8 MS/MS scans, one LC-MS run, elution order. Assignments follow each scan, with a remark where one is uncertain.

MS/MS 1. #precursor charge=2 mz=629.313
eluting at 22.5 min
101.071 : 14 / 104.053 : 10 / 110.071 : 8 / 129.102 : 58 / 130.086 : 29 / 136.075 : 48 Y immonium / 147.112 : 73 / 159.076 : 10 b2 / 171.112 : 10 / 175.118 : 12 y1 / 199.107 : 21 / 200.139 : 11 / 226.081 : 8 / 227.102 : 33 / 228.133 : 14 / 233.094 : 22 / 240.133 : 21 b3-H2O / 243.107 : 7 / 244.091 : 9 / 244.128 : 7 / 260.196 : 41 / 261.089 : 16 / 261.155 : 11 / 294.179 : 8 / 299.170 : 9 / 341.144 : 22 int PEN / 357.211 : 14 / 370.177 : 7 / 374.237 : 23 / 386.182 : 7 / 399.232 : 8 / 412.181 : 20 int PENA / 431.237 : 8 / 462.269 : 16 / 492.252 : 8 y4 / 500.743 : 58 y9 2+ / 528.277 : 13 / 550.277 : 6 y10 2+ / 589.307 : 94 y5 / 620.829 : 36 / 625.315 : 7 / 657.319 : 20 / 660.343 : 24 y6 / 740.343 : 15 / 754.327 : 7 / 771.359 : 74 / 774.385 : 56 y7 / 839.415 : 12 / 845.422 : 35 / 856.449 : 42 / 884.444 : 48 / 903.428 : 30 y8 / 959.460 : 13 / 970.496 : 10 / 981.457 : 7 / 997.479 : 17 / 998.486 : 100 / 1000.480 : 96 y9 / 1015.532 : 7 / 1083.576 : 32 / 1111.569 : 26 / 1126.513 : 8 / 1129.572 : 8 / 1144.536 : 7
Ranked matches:
1) GTVPENAPPGYR (99%)
Formula: C55H84N16O18; Monoisotopic mass: 1256.6149 Da; Bonds covered: 8 of 11; Residues whose order the peaks leave open: G1-T2, P9-Y11
Probably co-isolated: RLEEENINLK [z=2] - 147.112 [y1], 260.196 [y2], 374.237 [y3], 399.232 [b3], 528.277 [b4], 657.319 [b5], 771.359 [b6], 884.444 [b7], 998.486 [b8], 1111.569 [b9]

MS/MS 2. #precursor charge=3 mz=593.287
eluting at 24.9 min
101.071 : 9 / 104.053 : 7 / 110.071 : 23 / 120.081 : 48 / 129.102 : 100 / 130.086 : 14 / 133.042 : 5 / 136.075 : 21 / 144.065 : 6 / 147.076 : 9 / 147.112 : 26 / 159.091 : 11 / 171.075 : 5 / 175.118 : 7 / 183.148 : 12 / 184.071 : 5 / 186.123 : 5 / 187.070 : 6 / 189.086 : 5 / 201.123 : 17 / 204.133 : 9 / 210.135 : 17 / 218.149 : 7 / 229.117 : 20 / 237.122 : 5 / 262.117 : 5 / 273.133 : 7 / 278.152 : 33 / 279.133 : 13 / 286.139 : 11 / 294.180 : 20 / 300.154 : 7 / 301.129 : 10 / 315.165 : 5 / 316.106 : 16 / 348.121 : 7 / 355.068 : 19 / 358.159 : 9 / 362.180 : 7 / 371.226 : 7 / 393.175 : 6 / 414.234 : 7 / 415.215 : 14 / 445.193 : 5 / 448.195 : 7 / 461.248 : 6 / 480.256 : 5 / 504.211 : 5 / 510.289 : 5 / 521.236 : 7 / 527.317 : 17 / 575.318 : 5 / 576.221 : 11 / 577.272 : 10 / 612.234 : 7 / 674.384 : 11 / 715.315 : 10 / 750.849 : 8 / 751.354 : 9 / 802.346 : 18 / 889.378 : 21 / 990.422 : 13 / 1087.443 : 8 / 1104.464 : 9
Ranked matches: no confident match

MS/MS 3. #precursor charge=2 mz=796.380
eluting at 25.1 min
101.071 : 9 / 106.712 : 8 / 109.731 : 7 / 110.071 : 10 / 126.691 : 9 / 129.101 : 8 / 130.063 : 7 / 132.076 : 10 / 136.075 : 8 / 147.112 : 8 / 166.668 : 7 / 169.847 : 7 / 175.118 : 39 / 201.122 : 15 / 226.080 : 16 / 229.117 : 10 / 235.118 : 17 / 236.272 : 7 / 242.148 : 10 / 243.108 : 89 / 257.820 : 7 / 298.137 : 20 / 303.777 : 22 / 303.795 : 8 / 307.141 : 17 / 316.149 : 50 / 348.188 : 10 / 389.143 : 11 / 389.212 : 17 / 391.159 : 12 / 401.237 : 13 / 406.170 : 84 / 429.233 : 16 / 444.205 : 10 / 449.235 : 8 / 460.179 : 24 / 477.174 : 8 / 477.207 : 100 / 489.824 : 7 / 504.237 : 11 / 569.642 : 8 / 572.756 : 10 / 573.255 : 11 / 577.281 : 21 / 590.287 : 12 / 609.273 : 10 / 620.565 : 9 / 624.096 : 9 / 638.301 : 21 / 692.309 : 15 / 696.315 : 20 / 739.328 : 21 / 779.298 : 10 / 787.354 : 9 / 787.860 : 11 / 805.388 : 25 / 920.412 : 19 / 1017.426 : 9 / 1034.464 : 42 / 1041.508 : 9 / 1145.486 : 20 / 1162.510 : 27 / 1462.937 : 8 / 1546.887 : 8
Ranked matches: unidentified

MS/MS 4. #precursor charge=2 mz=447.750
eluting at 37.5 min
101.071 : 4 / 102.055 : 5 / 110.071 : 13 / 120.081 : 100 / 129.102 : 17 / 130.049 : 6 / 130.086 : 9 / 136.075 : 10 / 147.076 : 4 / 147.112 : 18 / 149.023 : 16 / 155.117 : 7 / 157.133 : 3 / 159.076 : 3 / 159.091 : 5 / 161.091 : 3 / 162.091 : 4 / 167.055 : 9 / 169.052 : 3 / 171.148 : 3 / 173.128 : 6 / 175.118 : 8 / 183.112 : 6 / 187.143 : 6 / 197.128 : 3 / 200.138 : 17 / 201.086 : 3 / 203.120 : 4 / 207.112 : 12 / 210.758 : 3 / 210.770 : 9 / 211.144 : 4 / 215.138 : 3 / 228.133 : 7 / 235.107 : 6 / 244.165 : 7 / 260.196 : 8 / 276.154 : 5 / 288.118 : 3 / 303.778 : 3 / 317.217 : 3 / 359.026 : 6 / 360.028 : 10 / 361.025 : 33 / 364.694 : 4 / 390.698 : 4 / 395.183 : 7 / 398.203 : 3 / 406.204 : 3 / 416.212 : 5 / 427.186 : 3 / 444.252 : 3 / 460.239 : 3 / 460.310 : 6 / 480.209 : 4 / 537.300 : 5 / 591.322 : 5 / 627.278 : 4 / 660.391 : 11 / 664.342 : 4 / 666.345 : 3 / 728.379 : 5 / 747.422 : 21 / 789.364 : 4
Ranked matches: unassigned

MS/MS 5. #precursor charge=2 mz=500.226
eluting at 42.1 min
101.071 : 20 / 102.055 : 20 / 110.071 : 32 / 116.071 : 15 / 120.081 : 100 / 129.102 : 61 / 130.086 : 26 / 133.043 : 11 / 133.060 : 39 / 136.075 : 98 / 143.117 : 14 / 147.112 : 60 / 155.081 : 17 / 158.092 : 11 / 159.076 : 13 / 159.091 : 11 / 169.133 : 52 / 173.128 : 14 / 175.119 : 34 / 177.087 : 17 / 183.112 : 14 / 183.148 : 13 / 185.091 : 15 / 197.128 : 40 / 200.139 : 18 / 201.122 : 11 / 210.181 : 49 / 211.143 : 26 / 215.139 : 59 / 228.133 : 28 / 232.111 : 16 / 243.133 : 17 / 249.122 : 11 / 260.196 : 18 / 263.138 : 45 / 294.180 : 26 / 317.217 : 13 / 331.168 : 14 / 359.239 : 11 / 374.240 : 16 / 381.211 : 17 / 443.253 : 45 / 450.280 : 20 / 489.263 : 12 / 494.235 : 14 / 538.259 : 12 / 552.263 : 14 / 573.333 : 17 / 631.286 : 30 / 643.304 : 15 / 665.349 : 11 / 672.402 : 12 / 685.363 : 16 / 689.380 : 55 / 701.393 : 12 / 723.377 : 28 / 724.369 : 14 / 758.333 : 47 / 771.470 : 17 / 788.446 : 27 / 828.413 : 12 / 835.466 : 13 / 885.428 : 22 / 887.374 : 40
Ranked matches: no peptide assigned

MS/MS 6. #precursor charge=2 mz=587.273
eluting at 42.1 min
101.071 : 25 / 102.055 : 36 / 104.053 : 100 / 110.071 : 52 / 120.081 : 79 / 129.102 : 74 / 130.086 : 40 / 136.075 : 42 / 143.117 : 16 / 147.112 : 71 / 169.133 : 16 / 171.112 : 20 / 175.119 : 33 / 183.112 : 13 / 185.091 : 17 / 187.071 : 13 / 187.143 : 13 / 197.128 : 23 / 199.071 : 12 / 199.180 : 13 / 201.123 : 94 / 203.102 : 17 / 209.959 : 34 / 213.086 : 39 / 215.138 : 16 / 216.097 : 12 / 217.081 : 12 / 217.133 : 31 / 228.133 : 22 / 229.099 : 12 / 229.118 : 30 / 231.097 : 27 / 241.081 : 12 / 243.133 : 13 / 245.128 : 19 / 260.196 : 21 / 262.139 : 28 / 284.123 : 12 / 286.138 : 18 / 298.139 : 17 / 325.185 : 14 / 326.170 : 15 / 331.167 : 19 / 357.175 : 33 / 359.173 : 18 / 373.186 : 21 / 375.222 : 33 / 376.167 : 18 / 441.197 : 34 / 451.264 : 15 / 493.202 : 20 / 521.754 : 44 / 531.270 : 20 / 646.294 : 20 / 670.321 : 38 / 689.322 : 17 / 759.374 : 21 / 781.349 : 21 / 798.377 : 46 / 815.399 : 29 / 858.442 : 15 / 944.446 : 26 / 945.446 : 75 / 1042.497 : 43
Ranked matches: not identified

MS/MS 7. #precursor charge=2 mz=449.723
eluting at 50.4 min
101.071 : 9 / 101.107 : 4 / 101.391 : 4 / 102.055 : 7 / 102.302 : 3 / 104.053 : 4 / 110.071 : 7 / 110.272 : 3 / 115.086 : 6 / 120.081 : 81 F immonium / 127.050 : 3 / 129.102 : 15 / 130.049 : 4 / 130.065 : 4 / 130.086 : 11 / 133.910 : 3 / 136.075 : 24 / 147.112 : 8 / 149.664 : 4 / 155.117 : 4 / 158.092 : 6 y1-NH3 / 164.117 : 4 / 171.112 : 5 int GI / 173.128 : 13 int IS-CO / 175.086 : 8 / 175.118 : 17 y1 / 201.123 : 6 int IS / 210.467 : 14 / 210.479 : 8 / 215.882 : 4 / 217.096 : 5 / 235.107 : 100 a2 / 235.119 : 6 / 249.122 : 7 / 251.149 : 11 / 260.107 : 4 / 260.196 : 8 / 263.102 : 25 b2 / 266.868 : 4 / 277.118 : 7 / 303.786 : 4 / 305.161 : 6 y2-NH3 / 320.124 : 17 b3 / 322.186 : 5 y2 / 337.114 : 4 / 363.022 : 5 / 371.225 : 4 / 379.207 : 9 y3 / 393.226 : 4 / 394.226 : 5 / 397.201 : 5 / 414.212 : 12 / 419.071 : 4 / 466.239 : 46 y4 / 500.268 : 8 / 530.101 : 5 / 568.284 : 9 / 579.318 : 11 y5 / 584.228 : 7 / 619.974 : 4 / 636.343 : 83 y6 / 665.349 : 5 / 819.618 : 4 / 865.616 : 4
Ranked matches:
1) DFGISGFR (90%)
Formula: C41H59N11O12; Monoisotopic mass: 897.4345 Da; Bonds covered: 6 of 7; Residues whose order the peaks leave open: D1-F2

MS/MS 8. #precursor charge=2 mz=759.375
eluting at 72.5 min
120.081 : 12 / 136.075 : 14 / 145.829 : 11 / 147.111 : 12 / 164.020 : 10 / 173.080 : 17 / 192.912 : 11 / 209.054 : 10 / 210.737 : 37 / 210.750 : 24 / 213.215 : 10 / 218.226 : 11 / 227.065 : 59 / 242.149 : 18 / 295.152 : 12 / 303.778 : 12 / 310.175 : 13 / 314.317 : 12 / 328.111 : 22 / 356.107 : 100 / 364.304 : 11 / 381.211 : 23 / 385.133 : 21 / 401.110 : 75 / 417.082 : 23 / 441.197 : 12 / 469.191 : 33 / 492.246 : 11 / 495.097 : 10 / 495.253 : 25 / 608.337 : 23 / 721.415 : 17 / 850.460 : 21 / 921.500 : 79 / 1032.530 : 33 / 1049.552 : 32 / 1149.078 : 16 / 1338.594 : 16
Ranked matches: none found

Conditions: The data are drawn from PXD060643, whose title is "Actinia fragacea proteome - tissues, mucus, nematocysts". Material from Actinia fragacea was analysed. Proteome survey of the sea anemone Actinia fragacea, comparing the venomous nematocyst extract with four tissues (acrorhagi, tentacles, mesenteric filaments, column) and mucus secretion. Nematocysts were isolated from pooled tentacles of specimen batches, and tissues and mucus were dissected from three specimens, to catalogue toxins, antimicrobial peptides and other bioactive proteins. Conditions of this sample: extract: SDT buffer protein extract, trypsin digest. Protease used: trypsin. Measured on Q Exactive HF (HCD).